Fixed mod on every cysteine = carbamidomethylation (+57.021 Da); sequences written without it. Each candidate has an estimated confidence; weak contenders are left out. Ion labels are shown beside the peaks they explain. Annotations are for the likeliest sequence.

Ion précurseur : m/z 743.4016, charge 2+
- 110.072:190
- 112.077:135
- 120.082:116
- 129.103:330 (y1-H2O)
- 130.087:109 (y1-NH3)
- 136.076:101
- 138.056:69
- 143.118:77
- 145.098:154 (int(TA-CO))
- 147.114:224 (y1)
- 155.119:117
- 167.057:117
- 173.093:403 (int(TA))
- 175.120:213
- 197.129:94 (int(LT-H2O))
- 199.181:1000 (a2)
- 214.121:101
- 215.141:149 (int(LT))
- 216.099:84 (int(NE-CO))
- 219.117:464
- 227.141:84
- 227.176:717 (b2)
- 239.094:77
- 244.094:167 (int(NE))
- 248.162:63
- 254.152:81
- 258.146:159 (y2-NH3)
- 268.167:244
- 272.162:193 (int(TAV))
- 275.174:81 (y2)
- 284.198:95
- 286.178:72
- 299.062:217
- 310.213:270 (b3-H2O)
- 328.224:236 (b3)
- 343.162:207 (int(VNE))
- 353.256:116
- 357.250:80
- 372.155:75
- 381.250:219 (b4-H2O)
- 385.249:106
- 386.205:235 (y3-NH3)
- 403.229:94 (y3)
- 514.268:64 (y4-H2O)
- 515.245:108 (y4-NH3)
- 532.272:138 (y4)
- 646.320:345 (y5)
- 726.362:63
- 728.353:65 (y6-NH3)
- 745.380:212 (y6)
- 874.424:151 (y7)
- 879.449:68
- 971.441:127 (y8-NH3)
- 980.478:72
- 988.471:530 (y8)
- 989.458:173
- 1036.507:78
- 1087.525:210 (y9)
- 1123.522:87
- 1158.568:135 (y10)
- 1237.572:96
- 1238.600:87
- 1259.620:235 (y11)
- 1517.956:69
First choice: ILTAVNEVNEQQK
Chance of being right: 99%
Next best: none
PTMs: none
Monoisotopic mass: 1484.7835 Da
Mass error: +3.5 ppm
Bond coverage: 11 of 12
Residues whose order the peaks leave open: none

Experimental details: Organisms in this study: Candidatus Kuenenia stuttgartensis and Candidatus Brocadia sapporoensis. Recorded for this sample: material: enrichment culture biomass. Digestion protease: trypsin. The fragmentation method was HCD, and the measurements were made on Q Exactive.